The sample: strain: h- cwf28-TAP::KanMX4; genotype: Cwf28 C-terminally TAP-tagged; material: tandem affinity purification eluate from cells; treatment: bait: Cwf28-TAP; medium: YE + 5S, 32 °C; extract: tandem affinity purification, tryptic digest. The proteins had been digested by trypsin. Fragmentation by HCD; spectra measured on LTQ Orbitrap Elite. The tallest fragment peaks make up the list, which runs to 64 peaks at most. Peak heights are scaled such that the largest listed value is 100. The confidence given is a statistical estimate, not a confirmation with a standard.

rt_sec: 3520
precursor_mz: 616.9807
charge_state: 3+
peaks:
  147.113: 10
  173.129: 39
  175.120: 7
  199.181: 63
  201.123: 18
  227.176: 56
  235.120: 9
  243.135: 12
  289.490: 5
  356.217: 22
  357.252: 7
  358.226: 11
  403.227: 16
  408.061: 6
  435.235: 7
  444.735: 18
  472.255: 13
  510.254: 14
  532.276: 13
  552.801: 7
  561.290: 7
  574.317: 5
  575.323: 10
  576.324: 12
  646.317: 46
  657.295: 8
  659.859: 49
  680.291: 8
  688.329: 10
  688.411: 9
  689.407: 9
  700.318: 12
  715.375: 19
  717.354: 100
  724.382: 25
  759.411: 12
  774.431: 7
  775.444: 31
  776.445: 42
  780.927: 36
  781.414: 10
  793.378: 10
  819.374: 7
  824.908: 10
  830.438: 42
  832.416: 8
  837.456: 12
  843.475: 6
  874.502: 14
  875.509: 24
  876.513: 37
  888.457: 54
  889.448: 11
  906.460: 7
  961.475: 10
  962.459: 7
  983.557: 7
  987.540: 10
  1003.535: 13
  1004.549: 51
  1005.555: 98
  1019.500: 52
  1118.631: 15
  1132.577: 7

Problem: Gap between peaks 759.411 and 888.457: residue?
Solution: They sit 129.046 apart, and that matches glutamate (E) (residue mass 129.043).

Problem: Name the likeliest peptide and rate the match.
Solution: SLPHPVQEMIANELDR
Confidence in the match: 99%

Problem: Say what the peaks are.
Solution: a2 at 173.129, y1 at 175.120, b2 at 201.123, y3 at 403.227, b4 at 435.235, b8^2+ at 444.735, b9^2+ at 510.254, y4 at 532.276, y5 at 646.317, y6-17 at 700.318, y6 at 717.354, b7 at 759.411, y14^2+ at 824.908, y7 at 830.438, b8 at 888.457, y8 at 961.475, b9 at 1019.500, b10 at 1132.577

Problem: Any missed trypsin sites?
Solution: No.

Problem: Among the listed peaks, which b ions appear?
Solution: b2, b4, b7, b8, b9 and b10.

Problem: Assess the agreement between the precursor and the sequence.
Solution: The calculated m/z equals 616.9806; accordingly, the error equals +0.2 ppm.